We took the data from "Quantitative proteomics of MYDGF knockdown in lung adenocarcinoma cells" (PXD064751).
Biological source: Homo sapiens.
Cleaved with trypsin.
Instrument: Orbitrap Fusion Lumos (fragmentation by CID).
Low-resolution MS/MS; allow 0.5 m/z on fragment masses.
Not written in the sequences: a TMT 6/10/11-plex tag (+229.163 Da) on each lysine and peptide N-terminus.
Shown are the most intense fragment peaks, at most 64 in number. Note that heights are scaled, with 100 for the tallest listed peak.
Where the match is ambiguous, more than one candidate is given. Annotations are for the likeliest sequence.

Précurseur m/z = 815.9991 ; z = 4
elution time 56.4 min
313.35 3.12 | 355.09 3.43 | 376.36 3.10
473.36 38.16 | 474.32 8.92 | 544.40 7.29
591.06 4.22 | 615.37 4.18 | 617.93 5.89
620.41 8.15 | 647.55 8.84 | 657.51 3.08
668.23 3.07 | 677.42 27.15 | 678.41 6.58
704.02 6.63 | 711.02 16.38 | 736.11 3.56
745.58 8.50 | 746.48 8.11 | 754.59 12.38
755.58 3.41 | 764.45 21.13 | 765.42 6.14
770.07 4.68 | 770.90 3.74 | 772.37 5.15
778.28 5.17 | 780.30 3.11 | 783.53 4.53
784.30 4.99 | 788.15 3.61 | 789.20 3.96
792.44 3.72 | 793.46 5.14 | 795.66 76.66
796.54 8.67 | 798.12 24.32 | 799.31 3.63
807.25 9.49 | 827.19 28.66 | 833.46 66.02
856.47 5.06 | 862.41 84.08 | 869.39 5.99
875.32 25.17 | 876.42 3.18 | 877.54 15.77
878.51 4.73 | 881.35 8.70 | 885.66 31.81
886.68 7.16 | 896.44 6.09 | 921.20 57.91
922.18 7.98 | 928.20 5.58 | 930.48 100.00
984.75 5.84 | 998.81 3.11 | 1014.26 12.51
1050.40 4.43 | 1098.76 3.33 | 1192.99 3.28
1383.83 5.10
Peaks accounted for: 376.36 (y1), 473.36 (y2), 474.32 (y2+i), 617.93 (y7^2), 620.41 (y3), 647.55 (b10^2), 677.42 (y4), 678.41 (y4+i), 704.02 (b11^2), 711.02 (y8^2), 745.58 (b12-H2O^2), 754.59 (b12^2), 764.45 (y5), 765.42 (y5+i), 798.12 (y17^3), 827.19 (b13-H2O^2), 877.54 (y6), 878.51 (y6+i), 885.66 (b14^2), 921.20 (b15^2), 928.20 (y12^2), 984.75 (y13^2), 1014.26 (b16^2), 1098.76 (y15^2)
Possible identities: {"LLIVSNPVDILTYVAWKISGFPK": "99%"}
PTMs: only the fixed ones | Error: +3.6 ppm | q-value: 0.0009 | From protein: L-lactate dehydrogenase A chain (LDHA, P00338) | Residues: 133-155 | Taxon: Homo sapiens